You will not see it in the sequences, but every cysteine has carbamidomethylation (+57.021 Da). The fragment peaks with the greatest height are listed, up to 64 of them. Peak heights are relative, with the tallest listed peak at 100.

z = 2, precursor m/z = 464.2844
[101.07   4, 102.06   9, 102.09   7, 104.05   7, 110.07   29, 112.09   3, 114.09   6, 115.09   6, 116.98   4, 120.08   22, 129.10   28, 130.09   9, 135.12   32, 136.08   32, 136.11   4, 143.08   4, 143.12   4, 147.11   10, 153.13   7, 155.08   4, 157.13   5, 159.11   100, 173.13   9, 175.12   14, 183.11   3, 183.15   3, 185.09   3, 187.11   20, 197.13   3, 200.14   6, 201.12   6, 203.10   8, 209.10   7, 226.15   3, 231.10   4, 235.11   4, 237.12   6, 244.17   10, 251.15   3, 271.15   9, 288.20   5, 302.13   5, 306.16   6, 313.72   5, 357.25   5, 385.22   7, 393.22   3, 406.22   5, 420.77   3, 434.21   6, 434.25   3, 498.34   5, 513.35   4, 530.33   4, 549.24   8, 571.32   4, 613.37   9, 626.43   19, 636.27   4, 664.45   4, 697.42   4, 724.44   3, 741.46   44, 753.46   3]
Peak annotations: 112.09: immonium R-NH3, 129.10: y1-H2O, 130.09: y1-NH3, 147.11: y1, 159.11: a2, 187.11: b2, 302.13: b3, 313.72: y5^2+, 357.25: y3, 385.22: DLR internal, 420.77: y7^2+, 513.35: y4, 571.32: b5, 626.43: y5, 724.44: y6-NH3, 741.46: y6
Peptide call: SVDLRPLK (98%)
Mods: none | Calculated mass: 926.5549 Da | Protein: Myosin-binding protein C, slow-type (Mybpc1, A0A571BEN1) | Location: 414-421 | Protein's organism: Mus musculus | Cleavage: one end was not made by the enzyme

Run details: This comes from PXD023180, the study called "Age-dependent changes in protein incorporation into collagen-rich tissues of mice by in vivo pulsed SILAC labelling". The sample was prepared from Mus musculus. Sample details: treatment: pulsed SILAC heavy lysine diet. The proteins underwent trypsin digestion. Fragmentation mode: HCD.